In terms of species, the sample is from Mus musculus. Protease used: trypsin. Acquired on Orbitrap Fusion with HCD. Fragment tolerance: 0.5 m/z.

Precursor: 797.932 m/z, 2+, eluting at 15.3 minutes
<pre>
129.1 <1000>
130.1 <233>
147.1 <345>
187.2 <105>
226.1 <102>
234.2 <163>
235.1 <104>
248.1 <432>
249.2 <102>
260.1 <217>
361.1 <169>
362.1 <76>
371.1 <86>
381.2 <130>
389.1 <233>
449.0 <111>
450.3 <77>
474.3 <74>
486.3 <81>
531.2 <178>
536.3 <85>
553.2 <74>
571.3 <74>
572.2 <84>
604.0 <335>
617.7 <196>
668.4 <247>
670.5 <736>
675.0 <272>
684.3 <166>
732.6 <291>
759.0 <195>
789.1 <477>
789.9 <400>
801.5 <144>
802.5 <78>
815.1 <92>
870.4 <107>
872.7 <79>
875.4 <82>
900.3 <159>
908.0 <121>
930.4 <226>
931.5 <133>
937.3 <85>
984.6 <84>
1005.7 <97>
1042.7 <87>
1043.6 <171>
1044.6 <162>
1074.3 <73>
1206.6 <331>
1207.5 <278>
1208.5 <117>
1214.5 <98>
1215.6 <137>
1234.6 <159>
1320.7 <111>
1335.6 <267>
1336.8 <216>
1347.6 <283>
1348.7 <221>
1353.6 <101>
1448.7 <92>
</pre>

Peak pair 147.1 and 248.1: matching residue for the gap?
Observed 101.0, residue mass 101.0, matched to threonine (T).

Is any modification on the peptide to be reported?
Negative.

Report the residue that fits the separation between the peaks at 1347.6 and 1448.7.
The gap amounts to 101.1; the matching residue is threonine (T) at residue mass 101.0.

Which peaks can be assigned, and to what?
- 129.1: y1-H2O
- 147.1: y1
- 248.1: y2
- 260.1: b2
- 361.1: y3 or a3
- 371.1: b3-H2O
- 389.1: b3
- 474.3: y4
- 571.3: y5-NH3
- 604.0: y10++
- 668.4: y11++
- 732.6: y12++
- 789.1: prec-H2O++
- 801.5: y7
- 802.5: y7 13C
- 930.4: y8
- 931.5: y8 13C
- 1043.6: y9
- 1206.6: y10
- 1207.5: y10 13C
- 1234.6: b10
- 1335.6: y11
- 1336.8: y11 13C
- 1347.6: b11
- 1348.7: b11 13C
- 1448.7: b12

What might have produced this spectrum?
{"MKEYLEGRNLITK": 0.99}

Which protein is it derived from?
SLIT-ROBO Rho GTPase-activating protein 2 (Srgap2, Q91Z67), residues 454 to 466.

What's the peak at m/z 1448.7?
The peak at m/z 1448.7 comes from b12, that is, the first 12 residues (MKEYLEGRNLIT), charge 1+.